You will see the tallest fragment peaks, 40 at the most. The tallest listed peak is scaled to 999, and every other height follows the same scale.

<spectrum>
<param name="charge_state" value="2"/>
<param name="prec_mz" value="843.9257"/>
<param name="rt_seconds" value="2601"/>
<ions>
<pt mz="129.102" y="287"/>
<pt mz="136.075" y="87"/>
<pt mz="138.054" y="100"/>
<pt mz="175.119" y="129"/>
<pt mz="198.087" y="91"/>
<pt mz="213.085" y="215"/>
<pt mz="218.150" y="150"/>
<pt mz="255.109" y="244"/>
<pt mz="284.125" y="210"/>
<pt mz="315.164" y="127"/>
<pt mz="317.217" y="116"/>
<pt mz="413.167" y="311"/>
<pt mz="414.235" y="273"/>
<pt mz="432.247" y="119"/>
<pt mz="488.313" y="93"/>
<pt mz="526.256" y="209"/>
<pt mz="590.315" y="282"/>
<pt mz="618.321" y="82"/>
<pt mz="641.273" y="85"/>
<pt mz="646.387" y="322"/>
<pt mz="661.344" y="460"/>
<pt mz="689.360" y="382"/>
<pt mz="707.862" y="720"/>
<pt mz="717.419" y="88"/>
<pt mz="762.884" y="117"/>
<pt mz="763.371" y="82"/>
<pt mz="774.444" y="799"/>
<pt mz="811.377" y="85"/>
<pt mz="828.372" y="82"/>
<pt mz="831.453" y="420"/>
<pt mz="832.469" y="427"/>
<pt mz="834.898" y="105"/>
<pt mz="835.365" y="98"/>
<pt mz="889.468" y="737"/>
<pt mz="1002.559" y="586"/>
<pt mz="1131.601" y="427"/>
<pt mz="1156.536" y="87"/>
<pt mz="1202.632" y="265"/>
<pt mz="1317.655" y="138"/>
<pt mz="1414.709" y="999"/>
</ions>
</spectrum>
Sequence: GSQPDAELDGAGTSLLR [highly likely, 90%]
Elemental formula: C69H115N21O28; Matched intensity: 63%; Cleavages seen: 11 of 16; Protein: Proline-rich transmembrane protein 3 (Prrt3, Q6PE13); Location: 844-860; Stretches of unproven order: G1-Q3, G12-T13, S14-L16
Assignments:
ion	m/z
y1	175.12
y4	488.31
y6	646.39
y7	717.42
y8	774.44
y9	889.47
y10	1002.56
y11	1131.60
y12	1202.63
y13	1317.66
y14	1414.71
y14(2+)	707.86
y15-H2O(2+)	762.88
y15-NH3(2+)	763.37
b3-H2O	255.11
prec-H2O(2+)	834.90
int. PD	213.09
int. PDA	284.13
int. PDAE	413.17
int. PDAELD	641.27

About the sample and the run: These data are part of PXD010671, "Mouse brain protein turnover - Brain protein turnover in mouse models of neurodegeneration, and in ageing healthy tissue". The material is from Mus musculus. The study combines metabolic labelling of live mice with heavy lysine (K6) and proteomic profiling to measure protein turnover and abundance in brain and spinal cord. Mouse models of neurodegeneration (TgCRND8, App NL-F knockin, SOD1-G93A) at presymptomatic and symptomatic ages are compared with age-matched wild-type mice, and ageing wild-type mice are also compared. Sample details: medium: heavy lysine (13C6-lysine) diet. The digest was prepared with trypsin. Instrument: Q Exactive; fragmentation: HCD.